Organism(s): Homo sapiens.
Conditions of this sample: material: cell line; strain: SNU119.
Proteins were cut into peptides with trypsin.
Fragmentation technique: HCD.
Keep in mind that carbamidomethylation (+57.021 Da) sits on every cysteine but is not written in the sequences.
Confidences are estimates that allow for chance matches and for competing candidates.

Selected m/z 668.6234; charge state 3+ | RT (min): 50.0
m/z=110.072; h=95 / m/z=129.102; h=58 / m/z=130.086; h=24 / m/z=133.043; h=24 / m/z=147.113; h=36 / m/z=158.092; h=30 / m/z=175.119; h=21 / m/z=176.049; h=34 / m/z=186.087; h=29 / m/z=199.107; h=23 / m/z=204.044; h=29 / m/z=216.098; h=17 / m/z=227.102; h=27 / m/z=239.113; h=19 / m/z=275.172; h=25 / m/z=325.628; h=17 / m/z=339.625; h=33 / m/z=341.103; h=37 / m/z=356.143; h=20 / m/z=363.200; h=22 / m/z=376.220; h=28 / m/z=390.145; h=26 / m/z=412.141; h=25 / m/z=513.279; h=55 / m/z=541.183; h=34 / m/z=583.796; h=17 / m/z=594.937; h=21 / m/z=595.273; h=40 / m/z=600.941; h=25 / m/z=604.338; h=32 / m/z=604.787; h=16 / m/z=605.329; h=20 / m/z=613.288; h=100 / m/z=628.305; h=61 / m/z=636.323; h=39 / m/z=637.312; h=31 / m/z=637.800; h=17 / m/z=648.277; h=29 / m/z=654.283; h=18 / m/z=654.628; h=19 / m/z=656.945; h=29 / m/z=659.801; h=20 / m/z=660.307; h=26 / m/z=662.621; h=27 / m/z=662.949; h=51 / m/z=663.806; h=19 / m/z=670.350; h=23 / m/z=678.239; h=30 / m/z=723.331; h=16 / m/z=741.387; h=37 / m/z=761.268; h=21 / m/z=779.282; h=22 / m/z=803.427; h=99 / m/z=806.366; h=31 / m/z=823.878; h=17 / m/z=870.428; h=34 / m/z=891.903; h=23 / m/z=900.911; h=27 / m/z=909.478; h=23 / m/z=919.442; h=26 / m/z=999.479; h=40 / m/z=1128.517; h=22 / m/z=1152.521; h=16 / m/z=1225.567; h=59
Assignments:
147.113,y1+
275.172,y3+
376.220,y4+
513.279,y5+
628.305,y6+
741.387,y7+
870.428,y8+
999.479,y9+
1128.517,y10+
1225.567,y11+
613.288,y11++
663.806,y12++
900.911,y16++
600.941,y16+++
204.044,b1+
341.103,b2+
412.141,b3+
541.183,b4+
678.239,b5+
339.625,b5++
779.282,b6+
390.145,b6++
129.102,y1-H2O+
130.086,y1-NH3+
723.331,y13-H2O++
823.878,y15-NH3++
891.903,y16-H2O++
176.049,a1+
662.621,prec-H2O+++
662.949,prec-NH3+++
199.107,int(TP)
227.102,int(PE)
239.113,int(HT)
356.143,int(PEE)
110.072,imm. H
133.043,imm. C(cam)
Sequences that fit:
- (+43.01)-CHAEHTPEEEIDHTGAK - 99%
Modified residues: carbamylation on the N-terminus; Chemical formula: C81H122N26O32S; Theoretical neutral mass: 2002.8439 Da; Protein match: Heat shock 70 kDa protein 4L (HSPA4L, O95757); Neutral mass: 2002.848 Da; Order taken from the database: G15-A16